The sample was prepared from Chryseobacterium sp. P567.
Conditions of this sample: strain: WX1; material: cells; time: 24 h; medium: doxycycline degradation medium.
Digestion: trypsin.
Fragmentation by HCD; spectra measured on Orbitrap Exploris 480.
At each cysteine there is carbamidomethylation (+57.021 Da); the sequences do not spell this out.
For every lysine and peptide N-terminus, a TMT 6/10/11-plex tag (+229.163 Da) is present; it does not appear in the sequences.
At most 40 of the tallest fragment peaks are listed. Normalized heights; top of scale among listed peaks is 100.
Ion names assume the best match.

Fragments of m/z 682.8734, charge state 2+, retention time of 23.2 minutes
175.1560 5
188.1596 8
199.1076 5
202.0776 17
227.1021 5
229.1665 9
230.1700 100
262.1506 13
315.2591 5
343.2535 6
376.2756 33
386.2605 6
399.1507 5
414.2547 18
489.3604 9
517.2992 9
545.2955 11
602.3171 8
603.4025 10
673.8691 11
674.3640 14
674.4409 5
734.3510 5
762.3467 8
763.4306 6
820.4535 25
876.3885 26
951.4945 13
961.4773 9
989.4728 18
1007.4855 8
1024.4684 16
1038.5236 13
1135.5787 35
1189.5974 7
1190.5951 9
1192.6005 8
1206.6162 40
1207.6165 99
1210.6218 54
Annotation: 376.2756 y1 +K | 489.3604 y2 +I | 603.4025 y3 +N | 763.4306 y4 +C | 820.4535 y5 +G | 951.4945 y6 +M | 1038.5236 y7 +S | 414.2547 b2 +PS | 545.2955 b3 +M | 602.3171 b4 +G | 762.3467 b5 +C | 876.3885 b6 +N | 989.4728 b7 +I | 386.2605 a2 | 517.2992 a3 | 734.3510 a5 | 961.4773 a7 | 673.8691 prec-18^2 | 674.3640 prec-17^2 | 230.1700 intact tag
Likeliest peptide: PSMGCNIK (99%)
Mods: only the fixed ones; Monoisotopic mass: 1363.7358 Da; Bond coverage: 7 of 7; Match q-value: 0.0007; Precursor neutral mass: 1363.732 Da; Residues the ladder does not order: none